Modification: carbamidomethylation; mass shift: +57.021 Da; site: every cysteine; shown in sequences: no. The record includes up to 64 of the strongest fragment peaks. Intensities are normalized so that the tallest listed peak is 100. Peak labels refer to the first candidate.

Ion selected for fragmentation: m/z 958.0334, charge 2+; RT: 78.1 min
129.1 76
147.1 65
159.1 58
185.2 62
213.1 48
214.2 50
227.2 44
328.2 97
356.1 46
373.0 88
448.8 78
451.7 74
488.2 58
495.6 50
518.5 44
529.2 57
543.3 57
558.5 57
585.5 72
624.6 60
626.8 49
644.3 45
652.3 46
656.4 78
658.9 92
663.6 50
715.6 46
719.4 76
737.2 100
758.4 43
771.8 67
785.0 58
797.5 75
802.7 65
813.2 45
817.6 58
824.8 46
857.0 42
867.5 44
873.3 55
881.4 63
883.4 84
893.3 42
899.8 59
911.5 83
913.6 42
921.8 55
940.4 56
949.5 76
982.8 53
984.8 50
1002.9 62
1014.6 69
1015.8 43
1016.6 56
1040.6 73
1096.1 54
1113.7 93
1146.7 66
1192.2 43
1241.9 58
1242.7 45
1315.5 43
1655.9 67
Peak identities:
- y(1) +K, 147.1
- y(9), 1014.6
- y(10) +V, 1113.7
- y(11) +K, 1241.9
- b(9), 1016.6
- b(15), 1655.9
- y(1)-H2O, 129.1
- b(8)-H2O, 883.4
- y(11) iso1, 1242.7
Likeliest peptide: WSGTEIKVDGQDLLILK, 98%
PTMs: none
Elemental formula: C87H143N21O27
Intensity explained: 16%
Bonds covered: 6 of 16
Protein: Co-chaperonin GroES (groES, B7KWC2)
Position in protein: 70-86
Precursor neutral mass: 1914.052 Da
Residues whose order the peaks leave open: W1-I6, G10-I15

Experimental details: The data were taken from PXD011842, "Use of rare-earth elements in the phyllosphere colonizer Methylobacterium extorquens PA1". Species: Methylorubrum extorquens PA1. Sample conditions: strain: PA1; material: bacterial cells. The protease used was trypsin. Acquisition details: instrument Orbitrap Fusion, fragmentation HCD. MS2 resolution: low (0.5 m/z tolerance).